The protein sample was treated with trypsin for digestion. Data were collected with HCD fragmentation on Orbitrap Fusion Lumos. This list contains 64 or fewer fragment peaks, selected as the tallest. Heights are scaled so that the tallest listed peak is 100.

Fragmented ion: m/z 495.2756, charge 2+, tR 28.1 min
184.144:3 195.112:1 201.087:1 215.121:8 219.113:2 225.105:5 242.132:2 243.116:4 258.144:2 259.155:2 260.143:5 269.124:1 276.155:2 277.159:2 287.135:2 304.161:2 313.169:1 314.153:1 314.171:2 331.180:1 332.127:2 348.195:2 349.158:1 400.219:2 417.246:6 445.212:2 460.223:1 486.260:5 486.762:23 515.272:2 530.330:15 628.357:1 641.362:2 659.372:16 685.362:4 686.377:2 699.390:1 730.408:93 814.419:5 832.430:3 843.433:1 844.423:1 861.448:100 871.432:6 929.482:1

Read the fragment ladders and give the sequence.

Precursor (2+) at m/z 495.2756: neutral mass 988.537 Da.

y ladder (C-terminus first), start = water + proton (19.018):
y2 304.161: +285.143 = a gap (could be E + R, or V + W, in either order)
y3 417.246: +113.085 = L/I
y4 530.330: +113.084 = L/I
y5 659.372: +129.042 = E
y6 730.408: +71.036 = A
y7 861.448: +131.040 = M
What is left from the last y ion to MH+: 128.10 = K

Take a proton (1.007) as the start and read the b series from the N-terminus:
b2 260.143: +259.136 = a gap (could be K + M, in either order)
b3 331.180: +71.037 = A
b4 460.223: +129.043 = E

So far the sequence reads KMAELL[285.143 Da], with masses in place of the unread parts. Mass does not tell L from I, so L stands for either.

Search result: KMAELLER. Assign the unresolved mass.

Gap 285.143 -> ER (285.144)
Calculated mass 988.538 Da; observed 988.537 Da.

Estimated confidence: 0.99
Peaks accounted for:
| m/z | ion |
|---|---|
| 861.448 | y7 |
| 730.408 | y6 |
| 486.762 | precursor-NH3^2 |
| 659.372 | y5 |
| 530.330 | y4 |
| 417.246 | y3 |
| 260.143 | b2 |
| 243.116 | b2-NH3 |
| 304.161 | y2 |
| 314.171 | AEL internal |
| 332.127 | MAE internal |
| 400.219 | y3-NH3 |
| 242.132 | b2-H2O |
| 641.362 | y5-H2O |
| 445.212 | MAEL internal |
| 287.135 | y2-NH3 |
| 331.180 | b3 |
| 460.223 | b4 |
| 313.169 | b3-H2O |
| 314.153 | b3-NH3 |
| 843.433 | y7-H2O |
| 201.087 | AE internal |
| 844.423 | y7-NH3 |
Probable co-eluting peptide: RFPNIADR/2 at m/z 494.77, with b4 515.272, b5 628.357, y6 685.362, b6 699.390, b7 814.419, y7 832.430